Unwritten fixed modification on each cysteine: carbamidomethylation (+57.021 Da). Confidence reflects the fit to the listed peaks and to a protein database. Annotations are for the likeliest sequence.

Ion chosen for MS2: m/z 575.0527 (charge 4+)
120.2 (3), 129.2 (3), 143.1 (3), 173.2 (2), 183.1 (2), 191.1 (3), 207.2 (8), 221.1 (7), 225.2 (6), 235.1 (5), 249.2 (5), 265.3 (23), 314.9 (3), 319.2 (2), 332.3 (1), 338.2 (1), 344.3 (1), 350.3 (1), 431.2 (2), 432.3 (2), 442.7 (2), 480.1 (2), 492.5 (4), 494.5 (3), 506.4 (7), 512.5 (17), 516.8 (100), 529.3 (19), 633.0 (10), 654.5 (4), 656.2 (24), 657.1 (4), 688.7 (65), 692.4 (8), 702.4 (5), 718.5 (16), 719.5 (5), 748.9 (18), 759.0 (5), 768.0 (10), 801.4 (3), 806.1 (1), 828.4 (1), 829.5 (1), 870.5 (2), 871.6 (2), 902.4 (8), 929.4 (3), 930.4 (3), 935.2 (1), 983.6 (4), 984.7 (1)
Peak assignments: 319.2 is y3+ | 432.3 is y4+ | 529.3 is y5+ | 265.3 is y5++ | 314.9 is y6++ | 492.5 is y10++ | 656.2 is y19+++ | 688.7 is y20+++ | 235.1 is b2+ | 207.2 is a2+
Best match: FSPPEETGPSRELGGKVPISGR (confidence 90%)
Mods: none; Chemical formula: C100H161N29O33; Theoretical neutral mass: 2296.1812 Da; Precursor error: +0.2 ppm; Matched intensity: 35%; Bond coverage: 7 of 21; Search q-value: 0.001; From protein: Transport and Golgi organization protein 1 homolog (Mia3, Q8BI84); Location: 609-630; Organism: Mus musculus; Neutral mass: 2296.182 Da; Order taken from the database: F1-S2, P4-E12, L13-K16, S20-R22

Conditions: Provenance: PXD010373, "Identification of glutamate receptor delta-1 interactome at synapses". The material is from Mus musculus. Proteins were cut into peptides with trypsin. For these measurements the instrument was Orbitrap Fusion Lumos and fragmentation was done by HCD. Fragment masses are of low resolution, good to about 0.5 m/z.